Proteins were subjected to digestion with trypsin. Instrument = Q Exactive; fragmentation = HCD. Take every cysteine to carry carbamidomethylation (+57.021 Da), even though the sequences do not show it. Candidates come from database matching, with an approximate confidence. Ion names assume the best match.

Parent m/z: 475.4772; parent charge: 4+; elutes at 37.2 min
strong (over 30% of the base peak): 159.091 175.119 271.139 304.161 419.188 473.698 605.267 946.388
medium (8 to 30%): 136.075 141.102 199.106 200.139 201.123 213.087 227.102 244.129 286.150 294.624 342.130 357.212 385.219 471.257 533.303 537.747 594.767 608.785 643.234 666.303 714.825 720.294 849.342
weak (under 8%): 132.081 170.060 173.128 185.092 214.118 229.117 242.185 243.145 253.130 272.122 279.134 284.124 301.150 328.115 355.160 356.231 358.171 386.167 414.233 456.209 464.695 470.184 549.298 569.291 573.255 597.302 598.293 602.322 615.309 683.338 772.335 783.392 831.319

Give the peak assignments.
159.091 -> Imm-W | 175.119 -> y1 | 185.092 -> internal DP-CO | 199.106 -> internal PE-CO | 200.139 -> internal AK | 213.087 -> internal DP | 227.102 -> internal PE | 284.124 -> internal PDA | 286.150 -> y2-H2O | 294.624 -> y4-NH3++ | 304.161 -> y2 | 328.115 -> internal DPD | 342.130 -> internal PED | 355.160 -> internal PDAA | 356.231 -> b2 | 358.171 -> internal K[+114.0429]D | 419.188 -> y3 | 464.695 -> y7-H2O++ | 471.257 -> b3 | 473.698 -> y7++ | 537.747 -> y8++ | 605.267 -> y4 | 608.785 -> y10++ | 643.234 -> internal PEDWD | 666.303 -> y11++ | 683.338 -> b5 | 714.825 -> y12++ | 720.294 -> y5 | 772.335 -> y13++ | 831.319 -> y6-H2O | 849.342 -> y6 | 946.388 -> y7

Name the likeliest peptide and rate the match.
1. IK[+114.0429]DPDAAKPEDWDER: 99%

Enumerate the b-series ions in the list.
b2, b3 and b5.

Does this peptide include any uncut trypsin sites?
There are none.